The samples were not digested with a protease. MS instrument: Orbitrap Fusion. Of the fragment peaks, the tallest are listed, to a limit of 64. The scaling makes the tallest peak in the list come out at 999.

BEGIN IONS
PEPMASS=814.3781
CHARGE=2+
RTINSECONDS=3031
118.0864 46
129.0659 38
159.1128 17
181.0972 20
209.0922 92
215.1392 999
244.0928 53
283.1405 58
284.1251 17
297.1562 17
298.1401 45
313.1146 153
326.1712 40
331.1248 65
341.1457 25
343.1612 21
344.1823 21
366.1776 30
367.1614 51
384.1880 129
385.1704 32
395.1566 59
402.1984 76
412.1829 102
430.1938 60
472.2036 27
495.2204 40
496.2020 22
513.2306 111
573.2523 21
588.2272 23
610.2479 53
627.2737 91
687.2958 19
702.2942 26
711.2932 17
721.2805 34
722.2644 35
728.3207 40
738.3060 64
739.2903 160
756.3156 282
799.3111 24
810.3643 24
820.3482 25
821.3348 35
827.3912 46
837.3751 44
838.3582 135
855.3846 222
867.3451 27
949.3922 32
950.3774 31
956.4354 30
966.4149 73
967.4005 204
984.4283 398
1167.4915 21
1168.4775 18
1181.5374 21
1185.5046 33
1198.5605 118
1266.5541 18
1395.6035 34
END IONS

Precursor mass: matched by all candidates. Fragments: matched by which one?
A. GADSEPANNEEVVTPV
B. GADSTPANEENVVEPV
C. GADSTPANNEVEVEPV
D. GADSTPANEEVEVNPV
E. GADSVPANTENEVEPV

Selected: E, GADSVPANTENEVEPV. Matched fragment ions of the b and y series: 5 for A, 7 for B, 7 for C, 5 for D and 9 for E.

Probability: 0.99
Ions assigned: 118.09 (y1), 215.14 (y2), 344.18 (y3), 1198.56 (y11), 129.07 (b2), 244.09 (b3), 331.12 (b4), 430.19 (b5), 1185.50 (b12), 326.17 (y3-H2O), 1181.54 (y11-NH3), 313.11 (b4-H2O), 412.18 (b5-H2O), 1167.49 (b12-H2O), 1168.48 (b12-NH3), 1266.55 (b13-H2O), 1395.60 (b14-H2O), 402.20 (a5), 283.14 (PAN internal), 343.16 (NEV internal), 384.19 (PANT internal), 472.20 (ENEV internal), 513.23 (PANTE internal), 627.27 (PANTEN internal)